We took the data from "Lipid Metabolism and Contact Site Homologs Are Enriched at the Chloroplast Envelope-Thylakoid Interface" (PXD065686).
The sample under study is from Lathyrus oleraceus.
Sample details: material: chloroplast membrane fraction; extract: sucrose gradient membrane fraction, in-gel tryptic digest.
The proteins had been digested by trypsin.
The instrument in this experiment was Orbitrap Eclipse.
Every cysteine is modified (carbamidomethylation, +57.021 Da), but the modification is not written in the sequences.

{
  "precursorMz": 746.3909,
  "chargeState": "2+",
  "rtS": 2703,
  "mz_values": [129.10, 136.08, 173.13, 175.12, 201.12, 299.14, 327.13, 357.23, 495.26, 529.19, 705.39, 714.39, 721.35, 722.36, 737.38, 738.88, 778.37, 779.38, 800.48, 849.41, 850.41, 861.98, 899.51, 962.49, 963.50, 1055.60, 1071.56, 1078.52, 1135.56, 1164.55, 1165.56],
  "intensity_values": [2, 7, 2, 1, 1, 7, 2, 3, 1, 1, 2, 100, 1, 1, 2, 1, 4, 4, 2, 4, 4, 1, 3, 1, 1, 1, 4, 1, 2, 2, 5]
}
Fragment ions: 714.39: parent-CH4SO²⁺; 1071.56: y10-CH4SO; 899.51: b8; 357.23: b3; 737.38: parent-H2O²⁺; 173.13: a2; 1135.56: y10; 175.12: y1; 201.12: b2
Proposed sequence: SIRPNLFAPSM[Oxidation]SR
Est. probability: 0.90
Mods: oxidation on M11; Formula: C64H106N20O19S; Calculated mass: 1490.7664 Da; Precursor mass error: +0.6 ppm; Share of listed intensity explained: 68%; Bond coverage: 4 of 12; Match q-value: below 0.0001